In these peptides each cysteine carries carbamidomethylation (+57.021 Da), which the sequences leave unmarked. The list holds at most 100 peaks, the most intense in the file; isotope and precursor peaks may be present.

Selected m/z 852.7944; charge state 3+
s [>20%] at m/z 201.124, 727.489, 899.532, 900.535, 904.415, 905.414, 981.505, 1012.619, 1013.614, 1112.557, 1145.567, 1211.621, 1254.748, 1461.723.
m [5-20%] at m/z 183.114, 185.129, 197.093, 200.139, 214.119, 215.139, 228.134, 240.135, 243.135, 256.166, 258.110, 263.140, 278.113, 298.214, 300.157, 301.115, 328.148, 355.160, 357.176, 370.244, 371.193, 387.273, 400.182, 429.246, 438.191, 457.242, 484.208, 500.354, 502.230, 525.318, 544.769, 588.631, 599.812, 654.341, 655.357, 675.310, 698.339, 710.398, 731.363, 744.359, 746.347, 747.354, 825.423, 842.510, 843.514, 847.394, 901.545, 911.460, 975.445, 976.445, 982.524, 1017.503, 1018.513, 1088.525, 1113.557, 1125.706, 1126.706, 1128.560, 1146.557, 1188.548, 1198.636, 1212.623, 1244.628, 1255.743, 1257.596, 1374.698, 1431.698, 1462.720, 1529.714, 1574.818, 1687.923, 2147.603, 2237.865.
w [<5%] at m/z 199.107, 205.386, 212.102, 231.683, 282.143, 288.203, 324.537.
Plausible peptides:
- TVGNEIALALLSYVMGVDNAHQLK: 90%
Formula: C113H186N30O35S; Calculated mass: 2555.3418 Da; Precursor error: +7.7 ppm; Cleavages seen: 10 of 23; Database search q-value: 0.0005; Precursor neutral mass: 2555.361 Da; Stretches of unproven order: T1-V2, G3-L10, G16-V17, N19-A20, H21-K24
Peak assignments:
1112.557	y10
981.505	y9
1461.723	y13
201.124	b2
1211.621	y11
1374.698	y12
1462.720	y13 isotope
825.423	y7
1113.557	y10 isotope
525.318	y4
710.398	y6
484.208	b5-NH3
1574.818	y14
301.115	GNE internal
370.244	y3-H2O
1212.623	y11 isotope
298.214	IAL internal
240.135	b3-H2O
731.363	y13++
355.160	b4-NH3
400.182	VGNE internal
357.176	NEI internal
183.114	b2-H2O
256.166	ALA internal
Likely co-fragmented peptide: VNPTELEQYNIEILGDNLIVIR, charge 3, m/z 852.46; its peaks: b2 214.119, y2 288.203, y3 387.273, y4 500.354, y6 727.489, y7 842.510, y8 899.532, y9 1012.619, y10 1125.706, y11 1254.748

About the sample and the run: Digest: trypsin. Which fragmentation method? HCD.